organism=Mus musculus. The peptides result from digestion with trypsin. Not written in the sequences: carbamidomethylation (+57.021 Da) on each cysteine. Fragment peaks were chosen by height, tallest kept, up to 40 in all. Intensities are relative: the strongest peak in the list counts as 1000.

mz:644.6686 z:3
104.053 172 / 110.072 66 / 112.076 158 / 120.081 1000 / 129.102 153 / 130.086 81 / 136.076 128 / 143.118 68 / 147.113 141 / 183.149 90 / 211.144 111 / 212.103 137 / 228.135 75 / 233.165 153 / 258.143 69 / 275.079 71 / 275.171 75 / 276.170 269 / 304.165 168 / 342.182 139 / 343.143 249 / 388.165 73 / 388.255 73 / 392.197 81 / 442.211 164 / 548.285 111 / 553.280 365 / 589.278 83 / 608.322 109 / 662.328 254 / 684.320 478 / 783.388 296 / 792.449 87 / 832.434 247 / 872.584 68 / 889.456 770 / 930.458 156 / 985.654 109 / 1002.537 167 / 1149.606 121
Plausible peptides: {"PIMPNMVFIGGINCLQK": "near certain, 99%"}
Mods: only the fixed ones
Chemical formula: C86H142N22O22S3
Error: +0.4 ppm
Explained intensity: 80%
Cleavages seen: 13 of 16
Annotated peaks: 120.081 imm F; 889.456 y8; 684.320 b6; 553.280 b5; 783.388 b7; 662.328 y5; 343.143 int MPN; 832.434 y7; 104.053 imm M; 1002.537 y9; 442.211 int PNMV; 930.458 b8; 129.102 y1-H2O; 147.113 y1; 342.182 b3; 212.103 int PN; 1149.606 y10; 211.144 b2; 548.285 y4; 183.149 a2; 589.278 int PNMVF; 130.086 y1-NH3; 275.171 y2; 228.135 int IN; 388.165 int INC; 388.255 y3; 275.079 int NC; 258.143 y2-NH3